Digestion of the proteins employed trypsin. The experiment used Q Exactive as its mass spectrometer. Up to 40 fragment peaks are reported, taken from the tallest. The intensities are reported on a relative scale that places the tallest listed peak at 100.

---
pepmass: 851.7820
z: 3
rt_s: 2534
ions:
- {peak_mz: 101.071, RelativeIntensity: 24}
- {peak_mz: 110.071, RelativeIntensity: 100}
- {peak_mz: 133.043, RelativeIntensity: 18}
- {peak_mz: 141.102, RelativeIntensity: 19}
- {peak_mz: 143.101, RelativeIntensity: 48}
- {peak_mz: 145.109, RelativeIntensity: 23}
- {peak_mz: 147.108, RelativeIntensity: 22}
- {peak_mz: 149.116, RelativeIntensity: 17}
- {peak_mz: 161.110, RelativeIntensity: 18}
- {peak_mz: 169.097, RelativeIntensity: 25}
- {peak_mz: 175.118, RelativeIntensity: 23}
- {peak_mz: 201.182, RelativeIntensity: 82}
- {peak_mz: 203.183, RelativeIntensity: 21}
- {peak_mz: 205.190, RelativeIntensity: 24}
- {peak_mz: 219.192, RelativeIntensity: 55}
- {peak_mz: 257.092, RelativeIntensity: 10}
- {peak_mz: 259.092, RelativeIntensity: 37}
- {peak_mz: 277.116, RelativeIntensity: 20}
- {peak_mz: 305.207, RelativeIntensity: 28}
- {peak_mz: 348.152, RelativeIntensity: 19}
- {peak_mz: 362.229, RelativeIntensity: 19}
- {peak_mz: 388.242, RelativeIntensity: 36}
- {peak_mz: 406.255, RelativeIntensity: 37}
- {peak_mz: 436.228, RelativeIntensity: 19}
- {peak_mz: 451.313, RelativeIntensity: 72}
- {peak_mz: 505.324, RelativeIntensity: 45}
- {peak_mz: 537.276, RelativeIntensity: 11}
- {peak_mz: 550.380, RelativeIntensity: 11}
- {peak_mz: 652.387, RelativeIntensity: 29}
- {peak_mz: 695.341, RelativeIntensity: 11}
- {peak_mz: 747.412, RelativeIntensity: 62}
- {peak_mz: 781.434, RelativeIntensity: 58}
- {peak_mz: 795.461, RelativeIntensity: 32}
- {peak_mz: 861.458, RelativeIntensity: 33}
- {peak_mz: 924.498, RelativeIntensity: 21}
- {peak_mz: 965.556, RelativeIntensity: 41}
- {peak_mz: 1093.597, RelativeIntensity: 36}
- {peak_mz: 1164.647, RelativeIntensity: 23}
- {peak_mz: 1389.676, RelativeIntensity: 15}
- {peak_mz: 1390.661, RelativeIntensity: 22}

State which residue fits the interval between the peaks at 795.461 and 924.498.
The interval measures 129.037 and matches glutamate (E), residue mass 129.043.

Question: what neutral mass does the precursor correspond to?
The expression (m/z − 1.00728) × 3 evaluates to 2552.324 Da.

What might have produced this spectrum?
[iTRAQ8plex]-TVFEALQAPAC[Carbamidomethyl]HENMVK[iTRAQ8plex]
P(correct): 99%

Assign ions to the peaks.
110.071 immonium H, 451.313 y1, 781.434 b4, 505.324 b2, 965.556 b6, 406.255 b1, 1093.597 b7, 795.461 y4, 652.387 b3, 305.207 cleaved tag, 101.071 immonium Q, 1164.647 b8, 924.498 y5, 348.152 internal FEA, 133.043 immonium C(cam), 1389.676 y9, 550.380 y2, 695.341 y9(2+)

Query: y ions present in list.
y1, y2, y4, y5 and y9.